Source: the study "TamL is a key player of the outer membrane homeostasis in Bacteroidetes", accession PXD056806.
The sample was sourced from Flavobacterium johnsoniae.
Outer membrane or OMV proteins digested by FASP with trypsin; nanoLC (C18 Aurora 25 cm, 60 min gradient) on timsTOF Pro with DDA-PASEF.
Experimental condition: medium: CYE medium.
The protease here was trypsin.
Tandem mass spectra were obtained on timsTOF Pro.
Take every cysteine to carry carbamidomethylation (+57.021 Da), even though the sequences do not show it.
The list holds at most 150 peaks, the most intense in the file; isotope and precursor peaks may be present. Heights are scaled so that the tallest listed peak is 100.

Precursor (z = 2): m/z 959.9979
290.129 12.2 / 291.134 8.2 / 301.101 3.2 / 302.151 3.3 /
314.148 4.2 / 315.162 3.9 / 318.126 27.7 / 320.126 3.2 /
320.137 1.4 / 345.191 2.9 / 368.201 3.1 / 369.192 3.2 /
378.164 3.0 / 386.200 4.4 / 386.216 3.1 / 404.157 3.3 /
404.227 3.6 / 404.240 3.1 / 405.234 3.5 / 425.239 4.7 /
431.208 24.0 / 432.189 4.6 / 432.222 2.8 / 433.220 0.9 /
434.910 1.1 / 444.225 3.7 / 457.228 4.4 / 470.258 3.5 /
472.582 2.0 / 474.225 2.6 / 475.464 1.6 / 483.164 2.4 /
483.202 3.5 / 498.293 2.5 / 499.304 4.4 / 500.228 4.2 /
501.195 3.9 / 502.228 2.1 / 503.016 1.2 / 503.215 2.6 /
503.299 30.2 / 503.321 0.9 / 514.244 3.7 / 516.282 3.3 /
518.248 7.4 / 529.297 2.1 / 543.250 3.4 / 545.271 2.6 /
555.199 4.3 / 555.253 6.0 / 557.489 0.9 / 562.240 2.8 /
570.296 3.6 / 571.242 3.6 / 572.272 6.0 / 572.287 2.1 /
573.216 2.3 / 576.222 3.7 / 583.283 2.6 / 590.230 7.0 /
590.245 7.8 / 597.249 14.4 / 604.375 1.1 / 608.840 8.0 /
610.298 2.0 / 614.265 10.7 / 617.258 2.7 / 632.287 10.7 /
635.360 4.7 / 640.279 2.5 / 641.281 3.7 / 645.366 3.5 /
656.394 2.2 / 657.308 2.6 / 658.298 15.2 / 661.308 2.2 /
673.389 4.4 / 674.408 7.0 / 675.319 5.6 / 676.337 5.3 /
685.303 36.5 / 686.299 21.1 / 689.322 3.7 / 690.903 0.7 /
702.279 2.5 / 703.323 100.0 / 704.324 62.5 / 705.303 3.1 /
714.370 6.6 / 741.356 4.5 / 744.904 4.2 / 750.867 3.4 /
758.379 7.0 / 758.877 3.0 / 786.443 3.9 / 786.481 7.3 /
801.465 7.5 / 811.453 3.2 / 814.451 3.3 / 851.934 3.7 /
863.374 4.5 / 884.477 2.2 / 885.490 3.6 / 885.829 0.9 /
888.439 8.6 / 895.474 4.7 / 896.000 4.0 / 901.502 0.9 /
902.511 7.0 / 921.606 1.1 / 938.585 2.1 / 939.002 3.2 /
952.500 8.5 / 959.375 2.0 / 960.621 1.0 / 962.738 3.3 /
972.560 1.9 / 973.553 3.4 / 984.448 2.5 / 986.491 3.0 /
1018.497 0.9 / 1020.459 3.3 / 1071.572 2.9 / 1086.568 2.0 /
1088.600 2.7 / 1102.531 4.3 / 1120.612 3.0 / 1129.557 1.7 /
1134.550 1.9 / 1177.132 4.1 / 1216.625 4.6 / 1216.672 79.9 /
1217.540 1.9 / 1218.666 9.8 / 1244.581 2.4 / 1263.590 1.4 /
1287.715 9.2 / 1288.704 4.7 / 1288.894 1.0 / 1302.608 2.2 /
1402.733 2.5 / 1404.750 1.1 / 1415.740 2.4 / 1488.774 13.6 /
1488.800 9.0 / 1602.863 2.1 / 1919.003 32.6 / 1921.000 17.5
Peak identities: 290.129 a2, 318.126 b2, 386.200 int(ISNA), 386.216 y3-H2O, 404.227 y3, 431.208 b3, 500.228 b4-H2O, 503.299 y4, 518.248 b4, 608.840 y11²⁺, 614.265 b5-H2O, 632.287 b5, 635.360 y12-H2O²⁺, 685.303 b6-H2O, 703.323 b6, 704.324 b6 iso1, 744.904 y14²⁺, 786.481 y7, 884.477 y8-NH3, 885.490 y16-H2O²⁺, 901.502 y8, 972.560 y9, 1018.497 b9, 1216.672 y11, 1287.715 y12, 1488.774 y14
Top hit: MWISNAPFADIAVVWAK 0.99
Modifications: none | Molecular formula: C92H135N21O22S | Monoisotopic mass: 1917.9811 Da | Bonds covered: 10 of 16 | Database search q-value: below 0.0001